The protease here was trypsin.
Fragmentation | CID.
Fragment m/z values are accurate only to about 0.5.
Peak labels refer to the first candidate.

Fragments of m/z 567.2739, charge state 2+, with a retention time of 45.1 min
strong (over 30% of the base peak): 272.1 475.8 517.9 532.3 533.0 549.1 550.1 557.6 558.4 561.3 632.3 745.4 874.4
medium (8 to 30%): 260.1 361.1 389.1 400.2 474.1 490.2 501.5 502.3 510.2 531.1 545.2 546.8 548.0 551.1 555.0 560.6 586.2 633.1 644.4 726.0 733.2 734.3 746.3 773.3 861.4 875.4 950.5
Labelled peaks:
y3 +EWR: 490.2
y4 +A: 561.3
y5 +A: 632.3
y6 +L: 745.4
y7 +E: 874.4
y8 2+ +C[+57.0215]: 517.9
b2 +VC[+57.0215]: 260.1
b3 +E: 389.1
b4 +L: 502.3
b6 +AA: 644.4
b7 +E: 773.3
a3 or y2: 361.1
precursor-H2O 2+: 558.4
y5 isotope: 633.1
y6 isotope: 746.3
y7 isotope: 875.4
Match: VC[+57.0215]ELAAEWR - 99%
Modified residues: carbamidomethylation on C2
Intensity explained: 47%
Bonds covered: 7 of 8
Observed mass: 1132.533 Da